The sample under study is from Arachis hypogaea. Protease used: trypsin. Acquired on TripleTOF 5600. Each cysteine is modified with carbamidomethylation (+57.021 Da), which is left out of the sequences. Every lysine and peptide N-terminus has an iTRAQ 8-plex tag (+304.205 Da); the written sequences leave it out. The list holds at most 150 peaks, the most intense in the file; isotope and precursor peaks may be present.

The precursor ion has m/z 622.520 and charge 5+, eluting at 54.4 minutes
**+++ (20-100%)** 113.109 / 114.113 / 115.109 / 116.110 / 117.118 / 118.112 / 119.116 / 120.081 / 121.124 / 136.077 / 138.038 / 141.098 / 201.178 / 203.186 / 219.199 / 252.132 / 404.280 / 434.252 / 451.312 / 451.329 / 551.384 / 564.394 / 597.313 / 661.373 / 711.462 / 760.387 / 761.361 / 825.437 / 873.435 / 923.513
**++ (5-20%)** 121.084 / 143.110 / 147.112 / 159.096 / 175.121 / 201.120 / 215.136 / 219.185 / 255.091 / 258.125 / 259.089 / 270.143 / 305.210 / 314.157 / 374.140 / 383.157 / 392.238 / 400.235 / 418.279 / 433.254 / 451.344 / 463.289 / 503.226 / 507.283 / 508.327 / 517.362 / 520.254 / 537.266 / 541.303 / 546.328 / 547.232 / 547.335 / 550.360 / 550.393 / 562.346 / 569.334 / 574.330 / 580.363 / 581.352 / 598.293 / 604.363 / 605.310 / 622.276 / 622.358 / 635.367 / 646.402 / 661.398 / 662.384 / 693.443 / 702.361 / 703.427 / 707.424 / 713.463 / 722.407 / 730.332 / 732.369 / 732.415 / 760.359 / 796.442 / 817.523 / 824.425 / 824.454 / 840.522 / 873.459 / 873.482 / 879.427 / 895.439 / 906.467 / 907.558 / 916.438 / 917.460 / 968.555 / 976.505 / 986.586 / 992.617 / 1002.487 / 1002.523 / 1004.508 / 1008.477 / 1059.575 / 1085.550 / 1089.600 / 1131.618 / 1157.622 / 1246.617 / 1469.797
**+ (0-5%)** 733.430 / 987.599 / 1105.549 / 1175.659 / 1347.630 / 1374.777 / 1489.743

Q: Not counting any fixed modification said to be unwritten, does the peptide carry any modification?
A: No, nothing to report.

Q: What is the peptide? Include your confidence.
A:
1. EYYIETFGTNVQIYDQEFLK	0.99

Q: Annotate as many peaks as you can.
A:
m/z 113.109: tag reporter
m/z 114.113: tag reporter
m/z 115.109: tag reporter
m/z 116.110: tag reporter
m/z 117.118: tag reporter
m/z 118.112: tag reporter
m/z 119.116: tag reporter
m/z 136.077: Imm-Y
m/z 305.210: intact tag
m/z 434.252: b1
m/z 451.312: y1
m/z 564.394: y2
m/z 569.334: a2
m/z 597.313: b2
m/z 711.462: y3
m/z 732.369: a3
m/z 760.387: b3
m/z 840.522: y4
m/z 873.459: b4
m/z 968.555: y5
m/z 1002.523: b5
m/z 1085.550: b6-18
m/z 1469.797: y9-18

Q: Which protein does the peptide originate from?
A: Serine protease (Ahy_B09g099666, A0A444XVD8), residues 339 to 358 (shared; other genes: 1).

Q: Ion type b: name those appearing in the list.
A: b1, b2, b3, b4 and b5.